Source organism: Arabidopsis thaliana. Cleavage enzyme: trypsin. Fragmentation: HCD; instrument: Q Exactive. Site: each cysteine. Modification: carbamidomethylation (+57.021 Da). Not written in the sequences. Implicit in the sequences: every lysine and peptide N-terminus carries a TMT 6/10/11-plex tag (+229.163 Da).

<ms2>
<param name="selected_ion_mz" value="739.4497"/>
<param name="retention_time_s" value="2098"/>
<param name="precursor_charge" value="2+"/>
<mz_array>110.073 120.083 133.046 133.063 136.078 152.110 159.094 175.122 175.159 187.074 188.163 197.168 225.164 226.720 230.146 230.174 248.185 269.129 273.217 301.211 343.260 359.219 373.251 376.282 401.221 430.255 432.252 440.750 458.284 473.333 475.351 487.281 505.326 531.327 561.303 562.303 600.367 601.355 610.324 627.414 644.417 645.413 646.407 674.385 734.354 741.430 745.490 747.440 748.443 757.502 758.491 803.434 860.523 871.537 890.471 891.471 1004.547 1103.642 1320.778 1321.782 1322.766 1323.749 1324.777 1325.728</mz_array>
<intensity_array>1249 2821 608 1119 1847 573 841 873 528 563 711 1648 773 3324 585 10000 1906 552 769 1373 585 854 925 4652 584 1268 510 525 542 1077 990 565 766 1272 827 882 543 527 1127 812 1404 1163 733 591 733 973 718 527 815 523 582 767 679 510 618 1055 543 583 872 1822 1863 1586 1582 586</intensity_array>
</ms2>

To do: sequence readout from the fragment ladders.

The 2+ precursor ion, m/z 739.4497, has neutral mass 1476.885 Da.

Beginning at a proton (1.007), read the b ions from the N-terminus:
b1 301.211: +300.204 = A with the terminal +229.16
b2 430.255: +129.044 = E
b3 561.303: +131.048 = M
b4 674.385: +113.082 = L/I
b5 803.434: +129.049 = E
b6 890.471: +87.037 = S
Delta (MH+ - H2O - last b): 569.41 = a gap of unknown composition

The steps fix AEMLES[569.41], where a mass stands for residues that they leave open. Leu and Ile weigh the same, so both are written L.

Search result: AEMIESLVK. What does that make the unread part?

LVK[TMT6plex] weighs 569.410, for the gap of 569.41.
Whole peptide: calculated 1476.863 Da, measured 1476.885.

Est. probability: 0.99
Assignments:
230.174  tag ion
273.217  a1
301.211  b1
376.282  y1
430.255  b2
475.351  y2
561.303  b3
674.385  b4
803.434  b5
890.471  b6